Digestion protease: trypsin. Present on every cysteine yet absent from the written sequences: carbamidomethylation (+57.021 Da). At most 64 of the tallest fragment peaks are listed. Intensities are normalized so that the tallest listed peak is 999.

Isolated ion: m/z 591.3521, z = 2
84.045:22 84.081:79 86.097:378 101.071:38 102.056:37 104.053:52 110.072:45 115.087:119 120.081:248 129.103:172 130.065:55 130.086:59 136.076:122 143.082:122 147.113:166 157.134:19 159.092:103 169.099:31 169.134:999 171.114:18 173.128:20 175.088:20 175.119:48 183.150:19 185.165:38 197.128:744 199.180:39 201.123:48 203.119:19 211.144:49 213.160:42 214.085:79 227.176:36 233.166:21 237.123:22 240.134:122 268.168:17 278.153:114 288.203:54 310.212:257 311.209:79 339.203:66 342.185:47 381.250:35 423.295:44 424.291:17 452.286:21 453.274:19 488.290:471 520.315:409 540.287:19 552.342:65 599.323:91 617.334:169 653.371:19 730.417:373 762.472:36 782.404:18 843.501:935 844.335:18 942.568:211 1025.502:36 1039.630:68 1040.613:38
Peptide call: AAPVLLEPIMK
Estimated confidence: 99%
Modified residues: none
Monoisotopic mass: 1180.6890 Da
Precursor error: +0.6 ppm
Matched intensity: 85%
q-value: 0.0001
Order not shown by the fragments: P8-I9
Fragment ions: Imm-E-H2O 84.045, Imm-K-NH3 84.081, Imm-L/I 86.097, Imm-E 102.056, Imm-M 104.053, a2 115.087, y1-H2O 129.103, y1-NH3 130.086, b2 143.082, y1 147.113, internal AP 169.099, internal PV-CO 169.134, internal PI-CO 183.150, internal VL-CO 185.165, internal PV 197.128, internal LL-CO 199.180, internal PI 211.144, internal VL 213.160, internal LL 227.176, b3 240.134, internal APV 268.168, y2 278.153, internal PVL 310.212, a4 311.209, b4 339.203, internal PIM 342.185, internal APVL 381.250, internal PVLL 423.295, a5 424.291, b5 452.286, internal LLEP 453.274, y4 488.290, y9^2 520.315, internal PVLLE 552.342, y5-H2O 599.323, y5 617.334, y6 730.417, y7 843.501, y8 942.568, y9 1039.630